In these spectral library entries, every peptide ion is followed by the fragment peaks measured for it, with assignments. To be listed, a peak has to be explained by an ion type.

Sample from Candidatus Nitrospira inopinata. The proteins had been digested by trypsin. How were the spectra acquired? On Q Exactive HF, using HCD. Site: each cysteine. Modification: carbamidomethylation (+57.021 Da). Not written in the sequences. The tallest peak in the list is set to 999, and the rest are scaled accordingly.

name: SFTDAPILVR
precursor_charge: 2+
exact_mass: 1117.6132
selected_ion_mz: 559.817
peaks:
  86.097: 233  # imm L/I
  88.040: 39  # imm D
  120.081: 248  # imm F
  175.119: 200  # y1
  183.150: 39  # internal PI-CO
  189.087: 24  # internal TD-CO
  199.072: 24  # internal TD-H2O
  207.113: 999  # a2
  211.145: 37  # internal PI
  217.082: 105  # internal TD
  235.108: 271  # b2
  249.124: 25  # internal FT
  270.109: 41  # internal TDA-H2O
  274.188: 39  # y2
  288.120: 32  # internal TDA
  299.208: 105  # y5++
  318.145: 18  # b3-H2O
  324.229: 31  # internal PIL
  334.727: 18  # y6++
  336.156: 36  # b3
  370.246: 23  # y3-NH3
  387.272: 62  # y3
  433.173: 27  # b4-H2O
  500.357: 34  # y4
  504.210: 24  # b5-H2O
  507.294: 34  # y9-H2O++
  550.809: 21  # precursor-H2O++
  580.381: 24  # y5-NH3
  597.409: 521  # y5
  668.446: 414  # y6
  783.474: 222  # y7
  866.513: 18  # y8-H2O
  884.522: 380  # y8
Estimated probability: 0.99

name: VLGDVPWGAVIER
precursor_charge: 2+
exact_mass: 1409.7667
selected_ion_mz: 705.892
peaks:
  159.092: 14  # imm W
  171.113: 12  # internal LG
  175.119: 118  # y1
  185.165: 293  # a2
  187.108: 22  # internal DV-CO
  213.160: 189  # b2
  215.103: 12  # internal DV
  256.145: 31  # internal PW-CO
  270.182: 33  # b3
  272.125: 86  # internal GDV
  284.140: 42  # internal PW
  286.140: 154  # internal LGD
  304.162: 18  # y2
  357.214: 122  # a4
  367.198: 15  # b4-H2O
  385.209: 252  # b4
  412.198: 33  # internal PWGA
  417.247: 24  # y3
  456.282: 73  # a5
  464.257: 125  # y8++
  484.277: 24  # b5
  511.267: 33  # internal PWGAV
  516.315: 23  # y4
  587.353: 16  # y5
  624.350: 16  # internal PWGAVI
  644.374: 128  # y6
  830.453: 97  # y7
  909.495: 20  # y8-H2O
  910.481: 33  # y8-NH3
  927.506: 999  # y8
  1026.575: 112  # y9
  1141.602: 27  # y10
  1198.624: 212  # y11
Estimated probability: 0.99

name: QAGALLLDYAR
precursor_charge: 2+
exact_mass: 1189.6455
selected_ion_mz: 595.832
peaks:
  84.045: 240  # imm Q-NH3
  86.097: 952  # imm L/I
  101.072: 245  # a1
  112.087: 59  # imm R-NH3
  129.066: 64  # internal AG
  136.076: 380  # imm Y
  158.093: 72  # y1-NH3
  172.108: 379  # a2
  175.119: 605  # y1
  182.093: 322  # b2-H2O
  183.077: 145  # b2-NH3
  199.181: 95  # internal LL-CO
  200.103: 332  # b2
  227.176: 68  # internal LL
  229.130: 69  # a3
  239.114: 123  # b3-H2O
  240.099: 130  # b3-NH3
  242.150: 90  # internal GAL
  246.157: 72  # y2
  257.125: 100  # b3
  310.152: 256  # b4-H2O
  311.136: 897  # b4-NH3
  328.162: 90  # b4
  409.220: 762  # y3
  423.236: 128  # b5-H2O
  424.220: 274  # b5-NH3
  524.248: 379  # y4
  536.320: 71  # b6-H2O
  586.826: 738  # precursor-H2O++
  637.332: 885  # y5
  750.416: 999  # y6
  764.433: 112  # b8-H2O
  863.500: 525  # y7
  934.538: 121  # y8
  991.559: 840  # y9
  1062.596: 195  # y10
Estimated probability: 0.99

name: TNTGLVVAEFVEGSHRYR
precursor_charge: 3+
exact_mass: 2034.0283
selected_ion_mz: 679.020
peaks:
  175.119: 342  # y1
  198.088: 59  # b2-H2O
  199.072: 98  # b2-NH3
  216.099: 451  # b2
  254.151: 92  # internal TGL-H2O
  272.161: 81  # internal TGL
  317.146: 87  # b3
  356.157: 66  # b4-H2O
  357.141: 71  # b4-NH3
  388.203: 126  # y6++
  575.792: 161  # y9++
  640.313: 113  # y10++
  675.833: 453  # y11++
  716.857: 66  # y12-NH3++
  725.367: 999  # y12++
  758.368: 72  # y6-NH3
  766.394: 71  # y13-NH3++
  774.901: 999  # y13++
  831.444: 267  # y14++
  859.954: 733  # y15++
  887.409: 77  # y7-NH3
  901.971: 104  # y16-NH3++
  910.478: 786  # y16++
  967.500: 59  # y17++
  986.476: 66  # y8-NH3
  1333.634: 61  # y11-NH3
Estimated probability: 0.99